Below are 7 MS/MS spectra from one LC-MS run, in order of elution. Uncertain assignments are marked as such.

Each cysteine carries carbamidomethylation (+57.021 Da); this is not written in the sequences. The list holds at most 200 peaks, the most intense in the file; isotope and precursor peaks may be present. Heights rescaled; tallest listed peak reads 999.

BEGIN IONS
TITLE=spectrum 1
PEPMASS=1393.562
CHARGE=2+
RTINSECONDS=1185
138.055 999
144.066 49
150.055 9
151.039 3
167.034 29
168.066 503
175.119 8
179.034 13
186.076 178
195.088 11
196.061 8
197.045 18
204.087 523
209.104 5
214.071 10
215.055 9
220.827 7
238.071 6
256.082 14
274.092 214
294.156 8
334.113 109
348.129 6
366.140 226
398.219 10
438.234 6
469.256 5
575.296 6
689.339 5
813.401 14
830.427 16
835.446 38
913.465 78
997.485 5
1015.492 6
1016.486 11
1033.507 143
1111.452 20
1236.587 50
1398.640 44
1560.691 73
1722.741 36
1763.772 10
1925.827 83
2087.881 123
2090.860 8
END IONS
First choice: unidentified

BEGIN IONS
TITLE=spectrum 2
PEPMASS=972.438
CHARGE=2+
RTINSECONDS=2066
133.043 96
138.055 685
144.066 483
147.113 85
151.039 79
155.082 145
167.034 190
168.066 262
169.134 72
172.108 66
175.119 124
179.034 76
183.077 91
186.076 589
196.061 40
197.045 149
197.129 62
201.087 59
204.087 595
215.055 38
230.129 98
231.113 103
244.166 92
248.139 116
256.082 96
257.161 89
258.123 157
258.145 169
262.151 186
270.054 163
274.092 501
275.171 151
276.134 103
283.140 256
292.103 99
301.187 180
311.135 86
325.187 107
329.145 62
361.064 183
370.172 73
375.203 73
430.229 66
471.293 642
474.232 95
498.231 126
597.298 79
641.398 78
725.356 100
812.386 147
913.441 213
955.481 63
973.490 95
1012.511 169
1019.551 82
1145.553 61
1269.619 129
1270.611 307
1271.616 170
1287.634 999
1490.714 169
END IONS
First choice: QFVTSSTTFNR with O-linked sugar of composition HexNAc1Hex1NeuAc1 (+656.228 Da); the site is not settled (probable, 90%)
Peaks accounted for:
  138.055 HexNAc fragment oxonium
  144.066 HexNAc fragment oxonium
  168.066 HexNAc-2H2O oxonium
  175.119 y1
  186.076 HexNAc-H2O oxonium
  204.087 HexNAc oxonium
  248.139 a2
  258.123 b2-H2O
  274.092 NeuAc-H2O oxonium
  276.134 b2
  292.103 NeuAc oxonium
  375.203 b3
  725.356 y6
  812.386 y7
  913.441 y8
  1012.511 y9
  1287.634 Y0
  1490.714 Y1

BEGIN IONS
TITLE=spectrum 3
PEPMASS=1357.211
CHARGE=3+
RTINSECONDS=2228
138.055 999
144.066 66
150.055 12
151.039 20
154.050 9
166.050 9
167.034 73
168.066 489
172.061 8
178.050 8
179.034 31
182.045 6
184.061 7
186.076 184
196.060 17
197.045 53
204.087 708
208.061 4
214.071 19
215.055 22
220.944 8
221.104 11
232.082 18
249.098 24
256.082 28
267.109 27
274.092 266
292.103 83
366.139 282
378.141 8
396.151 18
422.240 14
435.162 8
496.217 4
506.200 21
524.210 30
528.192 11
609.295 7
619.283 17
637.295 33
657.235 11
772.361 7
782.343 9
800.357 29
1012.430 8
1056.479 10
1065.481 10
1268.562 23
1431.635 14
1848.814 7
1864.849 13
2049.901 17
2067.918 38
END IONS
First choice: EHEGAIYPDN(HexNAc4Hex5NeuAc2)TTDFQK (probable, 90%)
Molecular formula: C165H253N27O91 | Share of listed intensity explained: 88% | Protein match: Ceruloplasmin (CP, F6PQ46) | Protein positions: 128-143
Peaks accounted for:
  138.055 HexNAc fragment oxonium
  144.066 HexNAc fragment oxonium
  168.066 HexNAc-2H2O oxonium
  186.076 HexNAc-H2O oxonium
  204.087 HexNAc oxonium
  249.098 b2-H2O
  267.109 b2
  274.092 NeuAc-H2O oxonium
  292.103 NeuAc oxonium
  366.139 HexHexNAc oxonium
  396.151 b3
  422.240 y3
  496.217 a5
  506.200 b5-H2O
  524.210 b5
  528.192 Hex2HexNAc oxonium
  609.295 a6
  619.283 b6-H2O
  637.295 b6
  657.235 HexHexNAcNeuAc oxonium
  772.361 a7
  800.357 b7
  1864.849 Y0
  2067.918 Y1

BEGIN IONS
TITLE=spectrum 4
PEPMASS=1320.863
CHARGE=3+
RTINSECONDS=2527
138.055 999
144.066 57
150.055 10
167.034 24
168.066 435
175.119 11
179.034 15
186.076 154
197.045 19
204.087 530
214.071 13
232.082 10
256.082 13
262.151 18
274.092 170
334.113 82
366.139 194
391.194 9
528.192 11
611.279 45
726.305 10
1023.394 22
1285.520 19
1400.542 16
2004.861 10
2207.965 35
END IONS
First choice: LNYTLDYVCHDGYESR plus an N-glycan near 1956 Da; its composition is open (probable, 90%)
Peaks accounted for:
  138.055 HexNAc fragment oxonium
  144.066 HexNAc fragment oxonium
  168.066 HexNAc-2H2O oxonium
  175.119 y1
  186.076 HexNAc-H2O oxonium
  204.087 HexNAc oxonium
  262.151 y2
  366.139 HexHexNAc oxonium
  528.192 Hex2HexNAc oxonium
  611.279 y5
  1023.394 y8
  1285.520 y10
  1400.542 y11
  2004.861 Y0
  2207.965 Y1

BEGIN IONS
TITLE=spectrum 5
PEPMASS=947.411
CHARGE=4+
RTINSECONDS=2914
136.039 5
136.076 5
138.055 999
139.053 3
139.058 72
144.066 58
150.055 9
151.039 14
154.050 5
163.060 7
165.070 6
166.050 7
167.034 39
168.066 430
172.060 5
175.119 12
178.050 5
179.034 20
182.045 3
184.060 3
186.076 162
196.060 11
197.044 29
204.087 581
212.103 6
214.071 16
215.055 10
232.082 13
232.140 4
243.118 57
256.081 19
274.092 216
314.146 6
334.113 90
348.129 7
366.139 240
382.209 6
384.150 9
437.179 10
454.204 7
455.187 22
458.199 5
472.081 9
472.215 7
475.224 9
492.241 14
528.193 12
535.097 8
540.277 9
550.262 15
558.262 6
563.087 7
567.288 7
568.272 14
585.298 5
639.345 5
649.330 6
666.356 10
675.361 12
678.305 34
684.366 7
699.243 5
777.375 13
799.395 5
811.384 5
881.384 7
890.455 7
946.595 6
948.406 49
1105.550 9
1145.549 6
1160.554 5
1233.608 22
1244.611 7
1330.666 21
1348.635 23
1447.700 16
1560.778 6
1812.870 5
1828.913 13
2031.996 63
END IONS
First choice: unassigned

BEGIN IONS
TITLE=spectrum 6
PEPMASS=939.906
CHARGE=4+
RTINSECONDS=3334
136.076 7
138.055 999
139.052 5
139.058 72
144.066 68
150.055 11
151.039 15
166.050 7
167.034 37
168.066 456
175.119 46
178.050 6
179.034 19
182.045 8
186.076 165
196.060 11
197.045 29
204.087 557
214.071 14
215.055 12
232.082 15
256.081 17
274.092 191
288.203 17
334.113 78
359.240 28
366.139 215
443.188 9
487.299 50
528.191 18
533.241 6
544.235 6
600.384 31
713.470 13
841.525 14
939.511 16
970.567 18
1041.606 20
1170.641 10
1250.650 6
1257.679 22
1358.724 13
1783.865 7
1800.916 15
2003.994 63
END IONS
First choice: AENQTSEAEQLIQAIR carrying about 1956 Da of N-glycan of unsettled composition (probable, 90%)
Peaks accounted for:
  138.055 HexNAc fragment oxonium
  139.058 HexNAc fragment oxonium iso1
  144.066 HexNAc fragment oxonium
  168.066 HexNAc-2H2O oxonium
  175.119 y1
  186.076 HexNAc-H2O oxonium
  204.087 HexNAc oxonium
  288.203 y2
  359.240 y3
  366.139 HexHexNAc oxonium
  487.299 y4
  528.191 Hex2HexNAc oxonium
  600.384 y5
  713.470 y6
  841.525 y7
  970.567 y8
  1041.606 y9
  1257.679 y11
  1358.724 y12
  1800.916 Y0
  2003.994 Y1

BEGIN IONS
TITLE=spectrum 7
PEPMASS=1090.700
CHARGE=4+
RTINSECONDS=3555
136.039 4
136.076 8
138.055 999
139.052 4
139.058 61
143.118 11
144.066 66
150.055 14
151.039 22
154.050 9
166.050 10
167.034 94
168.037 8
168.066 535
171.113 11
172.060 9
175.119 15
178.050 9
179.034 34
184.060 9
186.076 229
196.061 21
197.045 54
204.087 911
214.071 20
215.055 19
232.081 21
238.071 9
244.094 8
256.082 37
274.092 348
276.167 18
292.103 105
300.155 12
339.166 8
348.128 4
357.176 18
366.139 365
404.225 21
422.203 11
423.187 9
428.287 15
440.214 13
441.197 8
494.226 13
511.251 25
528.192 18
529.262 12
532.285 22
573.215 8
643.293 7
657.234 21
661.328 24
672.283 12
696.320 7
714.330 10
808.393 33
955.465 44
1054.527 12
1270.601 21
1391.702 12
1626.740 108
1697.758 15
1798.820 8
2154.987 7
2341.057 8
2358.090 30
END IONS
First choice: no confident match

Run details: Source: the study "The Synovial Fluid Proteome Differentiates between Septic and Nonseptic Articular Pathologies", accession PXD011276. Species of origin: Equus caballus. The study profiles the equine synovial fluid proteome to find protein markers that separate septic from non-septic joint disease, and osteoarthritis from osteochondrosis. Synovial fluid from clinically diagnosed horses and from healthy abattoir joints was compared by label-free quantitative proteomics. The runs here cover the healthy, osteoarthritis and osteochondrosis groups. Sample details: material: synovial fluid; health: osteoarthritis; extract: ProteoMiner low-abundance protein enrichment, on-bead tryptic digest. The protease used was trypsin. Tandem mass spectra were obtained on Q Exactive.